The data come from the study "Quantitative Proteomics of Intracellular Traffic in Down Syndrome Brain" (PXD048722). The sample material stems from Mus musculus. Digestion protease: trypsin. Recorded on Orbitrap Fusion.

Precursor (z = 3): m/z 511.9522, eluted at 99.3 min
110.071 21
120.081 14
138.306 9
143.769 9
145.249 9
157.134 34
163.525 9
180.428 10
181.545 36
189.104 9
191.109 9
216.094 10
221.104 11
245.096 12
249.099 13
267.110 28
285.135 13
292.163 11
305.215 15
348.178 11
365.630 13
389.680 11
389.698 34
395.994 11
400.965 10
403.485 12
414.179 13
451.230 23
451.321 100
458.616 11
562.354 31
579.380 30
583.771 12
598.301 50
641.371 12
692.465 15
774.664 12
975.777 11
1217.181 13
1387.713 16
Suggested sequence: ALEHFPM[+15.9949]LQK[+304.2071]
Conf.: 99%
Next best: -
Modifications: oxidation on M7 and a TMTpro tag on K10
Molecular formula: C64[13C]7H113N15[15N]2O18S
Theoretical neutral mass: 1532.8346 Da
Intensity explained: 58%
Bonds covered: 6 of 9
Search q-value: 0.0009
Protein match: Glycerol-3-phosphate dehydrogenase, mitochondrial (Gpd2, Q64521)
Position in protein: 200-209
Taxon: Mus musculus
Precursor neutral mass: 1532.835 Da
Order not shown by the fragments: A1-H4
Matched peaks: 110.071: immonium H | 120.081: immonium F | 157.134: a2 | 245.096: int. PM[+15.9949] | 249.099: int. EH-18 | 267.110: int. EH | 285.135: int. HF | 305.215: whole tag | 348.178: b6^2+ | 414.179: int. EHF | 451.230: b4 | 451.321: y1 | 562.354: y2-17 | 579.380: y2 | 598.301: b5 | 692.465: y3